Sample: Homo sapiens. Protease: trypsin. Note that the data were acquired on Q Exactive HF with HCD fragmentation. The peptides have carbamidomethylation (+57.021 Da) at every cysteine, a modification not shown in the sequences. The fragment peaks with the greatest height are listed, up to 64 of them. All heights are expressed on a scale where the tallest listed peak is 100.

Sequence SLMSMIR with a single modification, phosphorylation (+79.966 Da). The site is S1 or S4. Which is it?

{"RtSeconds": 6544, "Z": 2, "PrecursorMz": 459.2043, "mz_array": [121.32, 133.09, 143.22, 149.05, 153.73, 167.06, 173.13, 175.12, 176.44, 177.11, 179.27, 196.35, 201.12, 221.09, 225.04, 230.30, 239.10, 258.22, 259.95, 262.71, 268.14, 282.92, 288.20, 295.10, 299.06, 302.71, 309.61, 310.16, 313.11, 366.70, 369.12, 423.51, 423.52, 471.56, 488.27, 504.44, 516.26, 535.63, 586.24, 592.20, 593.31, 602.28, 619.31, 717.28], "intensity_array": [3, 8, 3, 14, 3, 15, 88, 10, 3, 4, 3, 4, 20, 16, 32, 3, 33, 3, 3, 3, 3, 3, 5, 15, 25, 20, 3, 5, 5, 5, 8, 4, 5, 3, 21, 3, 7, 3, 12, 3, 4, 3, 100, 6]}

The modification resides on S4; written in full, SLMS(ph)MIR. The signal assigned to b2 at 201.12, y4 at 586.24 and y5 at 717.28 is compatible with S4 and not with S1.

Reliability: confident, 99%
Fragment matches: 173.13 a2 | 175.12 y1 | 201.12 b2 | 288.20 y2 | 310.16 y5-98^2 | 366.70 y6-98^2 | 488.27 y4-98 | 586.24 y4 | 619.31 y5-98 | 717.28 y5